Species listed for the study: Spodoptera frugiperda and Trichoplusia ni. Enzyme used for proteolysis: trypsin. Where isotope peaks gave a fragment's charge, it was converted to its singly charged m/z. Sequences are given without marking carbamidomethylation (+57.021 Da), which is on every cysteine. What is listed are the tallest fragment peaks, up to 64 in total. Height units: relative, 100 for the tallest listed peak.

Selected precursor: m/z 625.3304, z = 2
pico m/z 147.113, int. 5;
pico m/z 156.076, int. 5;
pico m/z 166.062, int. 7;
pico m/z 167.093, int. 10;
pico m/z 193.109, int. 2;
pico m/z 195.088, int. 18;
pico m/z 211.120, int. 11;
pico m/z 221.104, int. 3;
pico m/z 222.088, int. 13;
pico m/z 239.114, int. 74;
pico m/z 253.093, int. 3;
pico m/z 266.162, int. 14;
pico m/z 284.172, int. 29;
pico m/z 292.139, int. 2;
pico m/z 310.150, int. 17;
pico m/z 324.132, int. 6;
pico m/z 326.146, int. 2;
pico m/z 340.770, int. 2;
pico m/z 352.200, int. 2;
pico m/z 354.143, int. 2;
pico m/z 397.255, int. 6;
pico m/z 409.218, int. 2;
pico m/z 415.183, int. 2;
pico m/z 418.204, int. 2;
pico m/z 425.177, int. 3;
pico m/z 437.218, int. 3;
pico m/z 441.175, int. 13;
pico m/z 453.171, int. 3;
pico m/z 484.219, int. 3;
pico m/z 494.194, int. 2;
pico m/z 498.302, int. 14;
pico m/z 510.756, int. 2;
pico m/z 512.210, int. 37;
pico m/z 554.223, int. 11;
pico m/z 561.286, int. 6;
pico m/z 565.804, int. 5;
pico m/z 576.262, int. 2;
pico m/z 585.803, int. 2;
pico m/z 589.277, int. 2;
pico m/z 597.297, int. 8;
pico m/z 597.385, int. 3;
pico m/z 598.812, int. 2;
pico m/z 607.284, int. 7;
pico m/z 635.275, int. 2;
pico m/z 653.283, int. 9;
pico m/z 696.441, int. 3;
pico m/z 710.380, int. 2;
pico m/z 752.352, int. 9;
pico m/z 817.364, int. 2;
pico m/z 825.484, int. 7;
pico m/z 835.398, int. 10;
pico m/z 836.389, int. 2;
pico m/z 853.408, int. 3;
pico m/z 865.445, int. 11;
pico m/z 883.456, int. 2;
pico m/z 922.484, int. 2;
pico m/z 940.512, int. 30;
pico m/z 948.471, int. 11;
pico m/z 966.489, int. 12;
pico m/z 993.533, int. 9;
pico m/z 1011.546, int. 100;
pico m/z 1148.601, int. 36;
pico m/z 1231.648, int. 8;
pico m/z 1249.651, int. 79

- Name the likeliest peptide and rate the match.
  THADEVVTLHK
Probability: 0.99

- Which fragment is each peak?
  147.11 -> y1, 284.17 -> y2, 397.26 -> y3, 498.30 -> y4, 696.44 -> y6, 825.48 -> y7, 940.51 -> y8, 1011.55 -> y9, 1148.60 -> y10, 239.11 -> b2, 310.15 -> b3, 425.18 -> b4, 554.22 -> b5, 653.28 -> b6, 752.35 -> b7, 853.41 -> b8, 966.49 -> b9, 266.16 -> y2-18, 993.53 -> y9-18, 565.80 -> y10-18^2+, 221.10 -> b2-18, 292.14 -> b3-18, 635.28 -> b6-18, 835.40 -> b8-18, 418.20 -> b8-18^2+, 948.47 -> b9-18, 211.12 -> a2, 1249.65 -> p, 324.13 -> int(HAD), 352.20 -> int(TLH), 415.18 -> int(ADEV), 453.17 -> int(HADE)

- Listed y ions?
  y1, y2, y3, y4, y6, y7, y8, y9 and y10.